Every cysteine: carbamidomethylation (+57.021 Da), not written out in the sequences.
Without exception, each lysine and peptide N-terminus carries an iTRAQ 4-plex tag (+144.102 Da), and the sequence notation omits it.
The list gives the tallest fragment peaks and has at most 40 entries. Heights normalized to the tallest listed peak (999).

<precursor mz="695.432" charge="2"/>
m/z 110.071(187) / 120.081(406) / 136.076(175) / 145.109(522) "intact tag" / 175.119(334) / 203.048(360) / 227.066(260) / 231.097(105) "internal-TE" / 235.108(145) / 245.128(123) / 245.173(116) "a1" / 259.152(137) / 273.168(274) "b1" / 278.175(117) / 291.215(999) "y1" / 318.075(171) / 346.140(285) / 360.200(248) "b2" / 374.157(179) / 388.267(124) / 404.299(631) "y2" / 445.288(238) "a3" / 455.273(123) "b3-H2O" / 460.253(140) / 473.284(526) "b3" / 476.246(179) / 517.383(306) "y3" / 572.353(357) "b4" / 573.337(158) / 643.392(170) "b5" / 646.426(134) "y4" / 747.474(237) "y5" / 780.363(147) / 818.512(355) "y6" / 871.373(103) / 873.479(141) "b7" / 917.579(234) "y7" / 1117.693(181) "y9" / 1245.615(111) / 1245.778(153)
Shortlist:
- QSLVATEILK (prob. 99%)
Calculated monoisotopic mass: 1388.8483 Da; Matched intensity: 60%; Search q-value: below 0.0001; Protein match: Hydrocephalus-inducing protein (Hydin, Q80W93); Protein positions: 2662-2671; Observed mass: 1388.849 Da

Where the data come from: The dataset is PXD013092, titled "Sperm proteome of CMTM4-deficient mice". The material is from Mus musculus. Experimental condition: material: sperm; itraq mix: Cmtm4 knockout and wild type. Digested with trypsin. Mass spectrometer: Q Exactive.